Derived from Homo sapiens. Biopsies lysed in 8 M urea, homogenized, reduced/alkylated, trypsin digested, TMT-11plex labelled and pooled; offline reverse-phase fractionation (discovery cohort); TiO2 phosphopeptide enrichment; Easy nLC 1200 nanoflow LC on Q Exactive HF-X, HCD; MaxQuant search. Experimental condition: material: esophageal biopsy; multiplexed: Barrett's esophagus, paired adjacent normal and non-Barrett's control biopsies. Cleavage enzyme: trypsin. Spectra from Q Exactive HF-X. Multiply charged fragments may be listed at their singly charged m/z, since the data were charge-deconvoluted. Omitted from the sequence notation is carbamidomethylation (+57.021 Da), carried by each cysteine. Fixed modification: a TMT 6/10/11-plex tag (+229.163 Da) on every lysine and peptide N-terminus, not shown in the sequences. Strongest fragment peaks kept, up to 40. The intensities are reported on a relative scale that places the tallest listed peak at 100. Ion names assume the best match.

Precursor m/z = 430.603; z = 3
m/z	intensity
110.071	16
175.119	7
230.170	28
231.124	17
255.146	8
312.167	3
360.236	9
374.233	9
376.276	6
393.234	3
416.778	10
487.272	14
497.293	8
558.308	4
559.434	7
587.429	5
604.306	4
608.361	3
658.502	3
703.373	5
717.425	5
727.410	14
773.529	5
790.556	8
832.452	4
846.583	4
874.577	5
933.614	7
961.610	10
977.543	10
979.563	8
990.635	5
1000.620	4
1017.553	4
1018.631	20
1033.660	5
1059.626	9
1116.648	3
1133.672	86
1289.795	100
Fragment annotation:
175.119	y_1
230.170	whole tag
255.146	y_2-NH3
312.167	y_3-NH3
559.434	a_1
587.429	b_1
604.306	y_6
658.502	a_2
703.373	y_7
773.529	b_3
846.583	a_4
874.577	b_4
933.614	a_5
961.610	b_5
990.635	a_6
1000.620	b_6-H2O
1018.631	b_6
1289.795	precursor
Interpretation: KVSTSGPR (0.99)
PTMs: only the fixed ones
Intensity explained: 47%
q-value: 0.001
From protein: Keratin, type II cytoskeletal 8 (KRT8, P05787)
Protein positions: 11-18
Taxon: Homo sapiens
Neutral mass: 1288.787 Da
Cleavage: one end was not made by the enzyme
Order not fixed by the main ion series: none